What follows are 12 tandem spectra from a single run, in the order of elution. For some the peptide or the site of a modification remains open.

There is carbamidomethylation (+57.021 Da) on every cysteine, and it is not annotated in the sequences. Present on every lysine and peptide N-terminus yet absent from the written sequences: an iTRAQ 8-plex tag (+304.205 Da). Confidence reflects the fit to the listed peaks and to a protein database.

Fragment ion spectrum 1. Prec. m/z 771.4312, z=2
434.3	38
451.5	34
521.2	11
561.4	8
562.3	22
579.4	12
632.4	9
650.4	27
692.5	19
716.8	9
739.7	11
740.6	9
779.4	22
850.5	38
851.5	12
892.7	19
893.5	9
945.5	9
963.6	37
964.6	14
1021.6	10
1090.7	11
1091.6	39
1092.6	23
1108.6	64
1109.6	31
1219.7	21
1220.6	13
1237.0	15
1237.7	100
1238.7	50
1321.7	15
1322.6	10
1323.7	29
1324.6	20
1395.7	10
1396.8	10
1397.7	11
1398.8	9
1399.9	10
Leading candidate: ESEEALQK
How sure: firm
Mods: only the fixed ones; Molecular formula: C52[13C]14H112N16[15N]2O23; Bond coverage: 7 of 7; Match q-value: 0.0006
Ions assigned:
434.3	38	b1+
451.5	34	y1+
521.2	11	b2+
561.4	8	y2-H2O+
562.3	22	y2-NH3+
579.4	12	y2+
632.4	9	b3-H2O+
650.4	27	b3+
692.5	19	y3+
716.8	9	?
739.7	11	?
740.6	9	?
779.4	22	b4+
850.5	38	b5+
851.5	12	b5+ isotope
892.7	19	y5+
893.5	9	y5+ isotope
945.5	9	b6-H2O+
963.6	37	b6+
964.6	14	b6+ isotope
1021.6	10	y6+
1090.7	11	y7-H2O+
1091.6	39	b7+
1092.6	23	b7+ isotope
1108.6	64	y7+
1109.6	31	y7+ isotope
1219.7	21	?
1220.6	13	?
1237.0	15	?
1237.7	100	?
1238.7	50	?
1321.7	15	?
1322.6	10	?
1323.7	29	?
1324.6	20	?
1395.7	10	?
1396.8	10	?
1397.7	11	?
1398.8	9	?
1399.9	10	?

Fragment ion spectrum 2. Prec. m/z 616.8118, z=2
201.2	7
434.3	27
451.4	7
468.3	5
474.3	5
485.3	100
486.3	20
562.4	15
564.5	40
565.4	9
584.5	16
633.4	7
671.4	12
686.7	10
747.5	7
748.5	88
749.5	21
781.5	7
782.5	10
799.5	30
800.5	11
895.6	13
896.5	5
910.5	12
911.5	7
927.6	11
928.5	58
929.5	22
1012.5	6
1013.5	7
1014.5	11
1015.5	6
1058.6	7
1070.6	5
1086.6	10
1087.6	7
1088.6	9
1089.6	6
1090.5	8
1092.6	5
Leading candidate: EQADFYR
How sure: firm
Mods: only the fixed ones; Molecular formula: C48[13C]7H81N14[15N]O17; Bond coverage: 6 of 6; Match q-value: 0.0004
Ions assigned:
201.2	7	?
434.3	27	b1+
451.4	7	?
468.3	5	y3-NH3+
474.3	5	?
485.3	100	y3+
486.3	20	y3+ isotope
562.4	15	b2+
564.5	40	?
565.4	9	?
584.5	16	?
633.4	7	b3+
671.4	12	y5+
686.7	10	?
747.5	7	?
748.5	88	b4+
749.5	21	b4+ isotope
781.5	7	y6-H2O+
782.5	10	?
799.5	30	y6+
800.5	11	y6+ isotope
895.6	13	b5+
896.5	5	b5+ isotope
910.5	12	?
911.5	7	?
927.6	11	?
928.5	58	?
929.5	22	?
1012.5	6	?
1013.5	7	?
1014.5	11	?
1015.5	6	?
1058.6	7	b6+
1070.6	5	?
1086.6	10	?
1087.6	7	?
1088.6	9	?
1089.6	6	?
1090.5	8	?
1092.6	5	?

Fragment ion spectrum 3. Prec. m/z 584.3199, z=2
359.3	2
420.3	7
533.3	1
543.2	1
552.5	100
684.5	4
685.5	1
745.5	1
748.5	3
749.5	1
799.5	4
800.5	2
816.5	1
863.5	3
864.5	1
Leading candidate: DIPSFER
How sure: tentative
Lower-ranked matches: DLM(ox)EAIR, speculative
Ions assigned for the leading candidate:
359.3	2	?
420.3	7	b1+
533.3	1	?
543.2	1	?
552.5	100	?
684.5	4	?
685.5	1	?
745.5	1	?
748.5	3	y6+
749.5	1	y6+ isotope
799.5	4	?
800.5	2	?
816.5	1	?
863.5	3	?
864.5	1	?

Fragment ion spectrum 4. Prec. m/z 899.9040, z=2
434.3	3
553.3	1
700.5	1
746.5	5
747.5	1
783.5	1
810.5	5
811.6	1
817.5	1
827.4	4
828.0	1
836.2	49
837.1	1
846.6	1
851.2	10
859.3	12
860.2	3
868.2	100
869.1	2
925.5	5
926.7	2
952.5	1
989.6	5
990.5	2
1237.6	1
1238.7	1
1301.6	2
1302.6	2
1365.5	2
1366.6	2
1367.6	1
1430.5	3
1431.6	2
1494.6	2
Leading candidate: EM(ox)NDAAM(ox)FYTNR
How sure: good
Mods: oxidation on M2 and oxidation on M7; Molecular formula: C68[13C]7H115N20[15N]O26S2; Bond coverage: 4 of 11; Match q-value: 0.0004
Ions assigned:
434.3	3	b1+
553.3	1	?
700.5	1	y5+
746.5	5	?
747.5	1	?
783.5	1	?
810.5	5	b4+
811.6	1	b4+ isotope
817.5	1	?
827.4	4	?
828.0	1	?
836.2	49	?
837.1	1	?
846.6	1	?
851.2	10	?
859.3	12	?
860.2	3	?
868.2	100	?
869.1	2	?
925.5	5	?
926.7	2	?
952.5	1	b6+
989.6	5	y8+
990.5	2	y8+ isotope
1237.6	1	?
1238.7	1	?
1301.6	2	?
1302.6	2	?
1365.5	2	?
1366.6	2	?
1367.6	1	?
1430.5	3	?
1431.6	2	?
1494.6	2	?

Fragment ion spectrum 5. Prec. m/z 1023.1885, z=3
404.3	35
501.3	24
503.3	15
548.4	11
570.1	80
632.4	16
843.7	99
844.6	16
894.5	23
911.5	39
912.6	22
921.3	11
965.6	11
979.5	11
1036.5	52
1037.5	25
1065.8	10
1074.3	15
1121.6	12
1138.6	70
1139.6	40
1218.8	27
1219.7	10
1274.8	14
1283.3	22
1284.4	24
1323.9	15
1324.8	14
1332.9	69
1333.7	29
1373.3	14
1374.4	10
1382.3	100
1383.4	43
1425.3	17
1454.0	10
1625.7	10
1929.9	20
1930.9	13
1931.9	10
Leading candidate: VVECEDGSSDKDARPALETQPR
How sure: good
Mods: only the fixed ones; Molecular formula: C113[13C]14H211N37[15N]2O46S; Bond coverage: 9 of 21; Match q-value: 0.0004
Ions assigned:
404.3	35	b1+
501.3	24	y4+
503.3	15	b2+
548.4	11	?
570.1	80	y10++
632.4	16	b3+
843.7	99	y12++
844.6	16	?
894.5	23	y8-NH3+
911.5	39	y8+
912.6	22	y8+ isotope
921.3	11	?
965.6	11	b12++
979.5	11	y15-NH3++ or y15-H2O++
1036.5	52	b6+
1037.5	25	b6+ isotope
1065.8	10	?
1074.3	15	y17++
1121.6	12	y10-NH3+
1138.6	70	y10+
1139.6	40	y10+ isotope
1218.8	27	y19++
1219.7	10	?
1274.8	14	?
1283.3	22	y20++
1284.4	24	b18++
1323.9	15	y21-H2O++
1324.8	14	?
1332.9	69	y21++
1333.7	29	?
1373.3	14	?
1374.4	10	?
1382.3	100	?
1383.4	43	?
1425.3	17	?
1454.0	10	?
1625.7	10	?
1929.9	20	b12+
1930.9	13	b12+ isotope
1931.9	10	?

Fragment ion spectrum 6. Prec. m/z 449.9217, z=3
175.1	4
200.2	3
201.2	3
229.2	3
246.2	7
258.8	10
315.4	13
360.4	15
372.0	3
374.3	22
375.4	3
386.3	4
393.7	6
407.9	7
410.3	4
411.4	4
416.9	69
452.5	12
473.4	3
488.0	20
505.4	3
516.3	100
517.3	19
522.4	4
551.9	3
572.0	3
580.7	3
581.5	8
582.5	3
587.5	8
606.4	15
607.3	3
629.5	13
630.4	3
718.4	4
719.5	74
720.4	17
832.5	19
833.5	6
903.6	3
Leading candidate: EGDLLAAQAR
How sure: firm
Mods: only the fixed ones; Molecular formula: C50[13C]7H98N17[15N]O19; Bond coverage: 7 of 9; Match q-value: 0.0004
Ions assigned:
175.1	4	y1+
200.2	3	?
201.2	3	?
229.2	3	y2-NH3+
246.2	7	y2+
258.8	10	y5++
315.4	13	y6++
360.4	15	b4++
372.0	3	y7++
374.3	22	y3+
375.4	3	y3+ isotope
386.3	4	?
393.7	6	?
407.9	7	b5-H2O++
410.3	4	?
411.4	4	?
416.9	69	b5++
452.5	12	b6++
473.4	3	?
488.0	20	b7++
505.4	3	?
516.3	100	y5+
517.3	19	y5+ isotope
522.4	4	?
551.9	3	b8++
572.0	3	?
580.7	3	?
581.5	8	?
582.5	3	?
587.5	8	b9++
606.4	15	b3+
607.3	3	b3+ isotope
629.5	13	y6+
630.4	3	y6+ isotope
718.4	4	?
719.5	74	b4+
720.4	17	b4+ isotope
832.5	19	b5+
833.5	6	b5+ isotope
903.6	3	b6+

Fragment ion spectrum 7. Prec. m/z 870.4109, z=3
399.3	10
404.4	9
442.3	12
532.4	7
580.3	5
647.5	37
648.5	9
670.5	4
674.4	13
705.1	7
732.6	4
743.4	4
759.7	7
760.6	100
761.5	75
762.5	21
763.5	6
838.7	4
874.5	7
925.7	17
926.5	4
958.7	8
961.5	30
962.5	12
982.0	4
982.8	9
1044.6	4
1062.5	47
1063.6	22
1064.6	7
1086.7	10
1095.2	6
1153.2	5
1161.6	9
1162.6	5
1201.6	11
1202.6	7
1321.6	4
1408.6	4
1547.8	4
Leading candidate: VQDIPTGADSCVTSLSCDSHR
How sure: firm
Mods: only the fixed ones; Molecular formula: C98[13C]7H173N32[15N]O40S2; Bond coverage: 13 of 20; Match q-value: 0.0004
Ions assigned:
399.3	10	y3+
404.4	9	b1+
442.3	12	?
532.4	7	?
580.3	5	?
647.5	37	b3+
648.5	9	b3+ isotope
670.5	4	?
674.4	13	y5+
705.1	7	y12++
732.6	4	a4+
743.4	4	?
759.7	7	?
760.6	100	b4+
761.5	75	?
762.5	21	?
763.5	6	?
838.7	4	?
874.5	7	y7+
925.7	17	y17++
926.5	4	?
958.7	8	b6+
961.5	30	y8+
962.5	12	y8+ isotope
982.0	4	y18++
982.8	9	?
1044.6	4	y9-H2O+
1062.5	47	y9+
1063.6	22	y9+ isotope
1064.6	7	?
1086.7	10	b8+
1095.2	6	?
1153.2	5	?
1161.6	9	y10+
1162.6	5	y10+ isotope
1201.6	11	b9+
1202.6	7	b9+ isotope
1321.6	4	y11+
1408.6	4	y12+
1547.8	4	b12+

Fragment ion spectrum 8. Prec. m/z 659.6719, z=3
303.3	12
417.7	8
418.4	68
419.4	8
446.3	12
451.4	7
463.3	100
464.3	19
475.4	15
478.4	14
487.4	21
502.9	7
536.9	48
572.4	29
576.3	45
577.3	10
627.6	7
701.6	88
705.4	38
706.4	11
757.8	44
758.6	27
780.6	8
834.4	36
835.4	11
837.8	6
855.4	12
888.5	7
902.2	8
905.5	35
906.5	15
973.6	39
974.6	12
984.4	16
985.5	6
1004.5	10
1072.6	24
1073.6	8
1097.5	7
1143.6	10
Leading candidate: LGPGQSEVAEELCQR
How sure: firm
Mods: only the fixed ones; Molecular formula: C75[13C]7H137N24[15N]O29S; Bond coverage: 10 of 14; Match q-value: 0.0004
Ions assigned:
303.3	12	y2+
417.7	8	y6++
418.4	68	b1+
419.4	8	b1+ isotope
446.3	12	y3-NH3+
451.4	7	?
463.3	100	y3+
464.3	19	y3+ isotope
475.4	15	b2+
478.4	14	b7-H2O++
487.4	21	b7++
502.9	7	y8++
536.9	48	b8++
572.4	29	b3+ or b9++
576.3	45	y4+
577.3	10	y4+ isotope
627.6	7	?
701.6	88	b11++
705.4	38	y5+
706.4	11	y5+ isotope
757.8	44	b12++
758.6	27	?
780.6	8	y14++
834.4	36	y6+
835.4	11	y6+ isotope
837.8	6	?
855.4	12	?
888.5	7	y7-NH3+
902.2	8	b14++
905.5	35	y7+
906.5	15	y7+ isotope
973.6	39	b7+
974.6	12	b7+ isotope
984.4	16	?
985.5	6	?
1004.5	10	y8+
1072.6	24	b8+
1073.6	8	b8+ isotope
1097.5	7	?
1143.6	10	b9+

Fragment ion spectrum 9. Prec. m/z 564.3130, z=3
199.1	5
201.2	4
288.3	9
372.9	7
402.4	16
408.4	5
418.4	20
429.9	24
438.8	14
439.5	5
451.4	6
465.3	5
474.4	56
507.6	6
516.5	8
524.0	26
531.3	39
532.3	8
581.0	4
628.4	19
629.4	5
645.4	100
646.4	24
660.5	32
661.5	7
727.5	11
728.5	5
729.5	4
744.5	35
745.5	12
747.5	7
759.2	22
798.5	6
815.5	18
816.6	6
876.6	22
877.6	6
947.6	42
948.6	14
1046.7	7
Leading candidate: LLESEAVNENLR
How sure: firm
Mods: only the fixed ones; Molecular formula: C65[13C]7H123N20[15N]O25; Bond coverage: 10 of 11; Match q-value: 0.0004
Ions assigned:
199.1	5	?
201.2	4	?
288.3	9	y2+
372.9	7	y6++
402.4	16	y3+
408.4	5	y7++
418.4	20	b1+
429.9	24	?
438.8	14	b5++
439.5	5	?
451.4	6	?
465.3	5	b6-H2O++
474.4	56	b6++
507.6	6	?
516.5	8	y9++
524.0	26	b7++
531.3	39	y4+
532.3	8	y4+ isotope
581.0	4	?
628.4	19	y5-NH3+ or y11-H2O++
629.4	5	?
645.4	100	y5+
646.4	24	y5+ isotope
660.5	32	b3+
661.5	7	b3+ isotope
727.5	11	y6-NH3+
728.5	5	y6-NH3+ isotope
729.5	4	?
744.5	35	y6+
745.5	12	y6+ isotope
747.5	7	b4+
759.2	22	b11++
798.5	6	y7-NH3+
815.5	18	y7+
816.6	6	y7+ isotope
876.6	22	b5+
877.6	6	b5+ isotope
947.6	42	b6+
948.6	14	b6+ isotope
1046.7	7	b7+

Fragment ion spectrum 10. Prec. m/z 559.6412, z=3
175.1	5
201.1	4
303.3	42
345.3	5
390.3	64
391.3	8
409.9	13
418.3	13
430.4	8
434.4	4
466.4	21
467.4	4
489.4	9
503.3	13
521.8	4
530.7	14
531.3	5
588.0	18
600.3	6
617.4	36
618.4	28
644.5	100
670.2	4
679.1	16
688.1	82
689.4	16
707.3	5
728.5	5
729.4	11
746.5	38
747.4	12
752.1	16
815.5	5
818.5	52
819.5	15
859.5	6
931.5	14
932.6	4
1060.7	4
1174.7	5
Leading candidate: IAEAEIENLSGAR
How sure: firm
Mods: only the fixed ones; Molecular formula: C64[13C]7H121N20[15N]O25; Bond coverage: 10 of 12; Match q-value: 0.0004
Ions assigned:
175.1	5	y1+
201.1	4	?
303.3	42	y3+
345.3	5	b4++
390.3	64	y4+
391.3	8	y4+ isotope
409.9	13	b5++
418.3	13	b1+
430.4	8	y8++
434.4	4	?
466.4	21	b6++
467.4	4	?
489.4	9	b2+
503.3	13	y5+
521.8	4	?
530.7	14	y10++ or b7++
531.3	5	?
588.0	18	b8++
600.3	6	?
617.4	36	y6+
618.4	28	?
644.5	100	b9++
670.2	4	?
679.1	16	b10-H2O++
688.1	82	b10++
689.4	16	b4+
707.3	5	?
728.5	5	y7-H2O+
729.4	11	y7-NH3+
746.5	38	y7+
747.4	12	y7+ isotope
752.1	16	b12++
815.5	5	?
818.5	52	b5+
819.5	15	b5+ isotope
859.5	6	y8+
931.5	14	b6+
932.6	4	b6+ isotope
1060.7	4	b7+
1174.7	5	b8+

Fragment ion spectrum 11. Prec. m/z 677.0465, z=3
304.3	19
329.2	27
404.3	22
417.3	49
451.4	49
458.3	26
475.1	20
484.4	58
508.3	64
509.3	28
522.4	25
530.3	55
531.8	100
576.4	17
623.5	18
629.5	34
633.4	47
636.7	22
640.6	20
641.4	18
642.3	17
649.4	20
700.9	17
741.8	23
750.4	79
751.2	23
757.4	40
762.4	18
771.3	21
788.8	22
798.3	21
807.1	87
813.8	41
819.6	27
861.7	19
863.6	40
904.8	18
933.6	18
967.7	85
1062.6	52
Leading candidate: VQETGNEPLQVLIER
How sure: firm
Mods: only the fixed ones; Molecular formula: C81[13C]7H149N24[15N]O29; Bond coverage: 10 of 14; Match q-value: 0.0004
Ions assigned:
304.3	19	y2+
329.2	27	?
404.3	22	b1+
417.3	49	y3+
451.4	49	?
458.3	26	?
475.1	20	?
484.4	58	y8++
508.3	64	?
509.3	28	?
522.4	25	?
530.3	55	y4+
531.8	100	b7++
576.4	17	?
623.5	18	?
629.5	34	y5+
633.4	47	a3+
636.7	22	b9++
640.6	20	?
641.4	18	?
642.3	17	?
649.4	20	?
700.9	17	b10++
741.8	23	?
750.4	79	b11++
751.2	23	?
757.4	40	y6+
762.4	18	b4+
771.3	21	?
788.8	22	?
798.3	21	?
807.1	87	b12++
813.8	41	y14++
819.6	27	b5+
861.7	19	?
863.6	40	b13++
904.8	18	?
933.6	18	b6+
967.7	85	y8+
1062.6	52	b7+

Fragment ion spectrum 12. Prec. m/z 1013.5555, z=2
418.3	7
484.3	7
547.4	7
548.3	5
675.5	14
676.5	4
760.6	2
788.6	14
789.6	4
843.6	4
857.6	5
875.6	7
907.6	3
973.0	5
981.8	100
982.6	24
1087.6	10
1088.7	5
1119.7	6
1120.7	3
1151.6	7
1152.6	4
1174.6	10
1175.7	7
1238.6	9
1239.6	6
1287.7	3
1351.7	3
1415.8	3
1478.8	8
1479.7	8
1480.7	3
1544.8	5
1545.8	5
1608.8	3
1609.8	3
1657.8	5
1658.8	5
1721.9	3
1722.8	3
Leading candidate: LEQISPFPFDLIM(ox)R
How sure: firm
Mods: oxidation on M13; Molecular formula: C87[13C]7H148N21[15N]O25S; Bond coverage: 7 of 13; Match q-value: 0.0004
Ions assigned:
418.3	7	b1+
484.3	7	?
547.4	7	b2+
548.3	5	y4+
675.5	14	b3+
676.5	4	?
760.6	2	a4+
788.6	14	b4+
789.6	4	b4+ isotope
843.6	4	?
857.6	5	b5-H2O+
875.6	7	b5+
907.6	3	y7+
973.0	5	?
981.8	100	?
982.6	24	?
1087.6	10	?
1088.7	5	?
1119.7	6	b7+
1120.7	3	b7+ isotope
1151.6	7	y9+
1152.6	4	y9+ isotope
1174.6	10	?
1175.7	7	?
1238.6	9	y10+
1239.6	6	y10+ isotope
1287.7	3	?
1351.7	3	y11+
1415.8	3	?
1478.8	8	b10+
1479.7	8	?
1480.7	3	?
1544.8	5	?
1545.8	5	?
1608.8	3	y13+
1609.8	3	y13+ isotope
1657.8	5	?
1658.8	5	?
1721.9	3	?
1722.8	3	?

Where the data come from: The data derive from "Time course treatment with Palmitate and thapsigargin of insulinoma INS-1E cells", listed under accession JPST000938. Organism: Rattus rattus. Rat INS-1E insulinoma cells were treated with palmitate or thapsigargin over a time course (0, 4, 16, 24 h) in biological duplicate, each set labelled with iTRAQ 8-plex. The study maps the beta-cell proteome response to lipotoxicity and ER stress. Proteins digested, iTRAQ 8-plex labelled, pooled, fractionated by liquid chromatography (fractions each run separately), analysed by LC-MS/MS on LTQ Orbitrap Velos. Recorded for this sample: material: INS-1E insulinoma cells; strain: INS-1E. Cleaved with trypsin. Spectra were acquired by CID fragmentation; the instrument was LTQ Orbitrap Velos. Low-resolution MS/MS; allow 0.5 m/z on fragment masses.